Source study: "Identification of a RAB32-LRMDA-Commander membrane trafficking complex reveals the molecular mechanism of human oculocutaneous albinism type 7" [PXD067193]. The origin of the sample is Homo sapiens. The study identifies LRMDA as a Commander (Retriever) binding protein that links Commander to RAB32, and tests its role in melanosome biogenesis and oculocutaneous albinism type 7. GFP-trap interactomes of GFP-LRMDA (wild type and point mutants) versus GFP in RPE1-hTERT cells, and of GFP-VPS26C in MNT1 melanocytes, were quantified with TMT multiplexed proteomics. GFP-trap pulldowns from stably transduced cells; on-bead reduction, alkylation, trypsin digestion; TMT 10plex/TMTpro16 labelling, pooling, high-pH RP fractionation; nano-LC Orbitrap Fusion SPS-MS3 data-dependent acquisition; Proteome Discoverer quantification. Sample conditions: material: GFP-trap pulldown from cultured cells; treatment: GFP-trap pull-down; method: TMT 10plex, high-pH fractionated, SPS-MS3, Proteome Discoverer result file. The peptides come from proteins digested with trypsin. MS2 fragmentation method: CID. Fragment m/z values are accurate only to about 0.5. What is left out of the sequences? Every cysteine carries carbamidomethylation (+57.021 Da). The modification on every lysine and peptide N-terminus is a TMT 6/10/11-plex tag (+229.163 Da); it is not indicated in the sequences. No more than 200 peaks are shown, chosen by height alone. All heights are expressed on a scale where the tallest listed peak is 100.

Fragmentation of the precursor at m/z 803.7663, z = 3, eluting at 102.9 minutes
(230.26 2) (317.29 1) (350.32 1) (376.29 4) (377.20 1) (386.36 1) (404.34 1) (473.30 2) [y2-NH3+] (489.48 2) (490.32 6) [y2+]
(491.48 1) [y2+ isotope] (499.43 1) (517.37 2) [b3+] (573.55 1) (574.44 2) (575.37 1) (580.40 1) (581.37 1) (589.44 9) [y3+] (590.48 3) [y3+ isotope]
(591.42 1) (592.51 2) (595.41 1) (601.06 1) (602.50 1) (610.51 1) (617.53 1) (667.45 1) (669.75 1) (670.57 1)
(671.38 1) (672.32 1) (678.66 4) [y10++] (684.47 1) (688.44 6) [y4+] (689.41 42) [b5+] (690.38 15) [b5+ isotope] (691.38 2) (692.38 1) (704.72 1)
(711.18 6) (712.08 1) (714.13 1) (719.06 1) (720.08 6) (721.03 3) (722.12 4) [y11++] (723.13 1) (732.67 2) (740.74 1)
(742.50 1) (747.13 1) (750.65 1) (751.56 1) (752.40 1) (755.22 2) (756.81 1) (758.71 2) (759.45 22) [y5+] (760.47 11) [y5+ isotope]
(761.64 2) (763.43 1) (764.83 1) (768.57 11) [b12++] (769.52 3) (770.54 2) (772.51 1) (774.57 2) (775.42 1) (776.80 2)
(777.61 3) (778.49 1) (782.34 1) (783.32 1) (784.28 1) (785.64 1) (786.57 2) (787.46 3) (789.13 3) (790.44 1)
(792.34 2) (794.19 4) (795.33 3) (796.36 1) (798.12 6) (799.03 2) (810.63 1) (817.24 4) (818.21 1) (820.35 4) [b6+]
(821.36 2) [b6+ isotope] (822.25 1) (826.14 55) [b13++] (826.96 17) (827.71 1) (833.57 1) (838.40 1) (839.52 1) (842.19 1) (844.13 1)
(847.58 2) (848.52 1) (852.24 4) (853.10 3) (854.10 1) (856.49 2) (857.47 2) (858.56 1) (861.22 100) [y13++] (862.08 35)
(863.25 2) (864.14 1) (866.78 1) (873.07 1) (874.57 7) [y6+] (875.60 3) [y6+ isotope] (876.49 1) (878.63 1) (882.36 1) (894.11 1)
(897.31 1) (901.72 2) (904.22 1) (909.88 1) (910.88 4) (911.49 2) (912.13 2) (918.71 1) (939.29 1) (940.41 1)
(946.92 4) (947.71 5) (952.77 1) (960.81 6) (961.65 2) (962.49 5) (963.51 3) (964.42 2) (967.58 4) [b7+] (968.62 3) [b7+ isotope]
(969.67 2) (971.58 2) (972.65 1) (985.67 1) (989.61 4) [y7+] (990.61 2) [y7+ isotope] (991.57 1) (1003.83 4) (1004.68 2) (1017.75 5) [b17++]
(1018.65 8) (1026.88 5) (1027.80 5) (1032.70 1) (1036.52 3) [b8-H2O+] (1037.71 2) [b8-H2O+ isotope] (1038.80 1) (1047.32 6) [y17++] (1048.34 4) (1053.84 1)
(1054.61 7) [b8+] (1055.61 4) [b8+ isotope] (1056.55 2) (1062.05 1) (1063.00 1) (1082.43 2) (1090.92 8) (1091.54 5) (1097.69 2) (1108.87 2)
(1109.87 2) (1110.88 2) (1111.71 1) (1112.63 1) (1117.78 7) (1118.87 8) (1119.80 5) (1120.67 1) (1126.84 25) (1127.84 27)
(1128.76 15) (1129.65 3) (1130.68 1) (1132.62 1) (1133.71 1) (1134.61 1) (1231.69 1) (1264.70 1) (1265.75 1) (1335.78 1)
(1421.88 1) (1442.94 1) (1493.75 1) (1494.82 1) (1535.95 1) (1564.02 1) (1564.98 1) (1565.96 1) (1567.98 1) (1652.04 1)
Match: SSLGDMFSPIRDDAVVNK
Confidence: 99%
Modifications: only the fixed ones
Formula: C99[13C]8H175N25[15N]2O33S
Precursor error: -0.2 ppm
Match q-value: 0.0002
Species: Homo sapiens
Neutral mass: 2408.277 Da